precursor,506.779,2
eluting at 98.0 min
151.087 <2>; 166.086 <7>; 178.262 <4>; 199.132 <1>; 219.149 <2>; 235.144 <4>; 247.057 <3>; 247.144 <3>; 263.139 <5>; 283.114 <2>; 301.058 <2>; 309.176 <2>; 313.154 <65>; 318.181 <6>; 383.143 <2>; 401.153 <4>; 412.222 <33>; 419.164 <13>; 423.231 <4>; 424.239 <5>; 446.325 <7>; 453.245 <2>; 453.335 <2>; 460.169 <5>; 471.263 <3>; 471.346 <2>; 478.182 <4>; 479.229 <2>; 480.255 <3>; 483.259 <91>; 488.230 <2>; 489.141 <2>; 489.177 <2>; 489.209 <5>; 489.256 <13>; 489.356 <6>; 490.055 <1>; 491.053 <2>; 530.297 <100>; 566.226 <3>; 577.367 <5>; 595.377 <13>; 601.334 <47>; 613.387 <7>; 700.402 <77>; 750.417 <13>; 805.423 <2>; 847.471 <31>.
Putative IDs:
- VYPGIAVFF (medium, 75%)
- VYPGLAVFF (very low, 25%)
Neutral mass: 1011.543 Da
Marked peaks (first sequence): 166.086 [y1], 219.149 [VF-CO internal], 235.144 [a2], 247.144 [VF internal], 263.139 [b2], 313.154 [y2], 318.181 [AVF internal], 412.222 [y3], 483.259 [y4], 530.297 [b5], 601.334 [b6], 700.402 [b7], 750.417 [y7], 847.471 [b8]

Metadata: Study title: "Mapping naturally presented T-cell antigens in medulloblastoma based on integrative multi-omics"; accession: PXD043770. The sample was taken from Homo sapiens. The spectra come from peptides that were not subjected to protease digestion. Acquisition: CID on Orbitrap Fusion Lumos.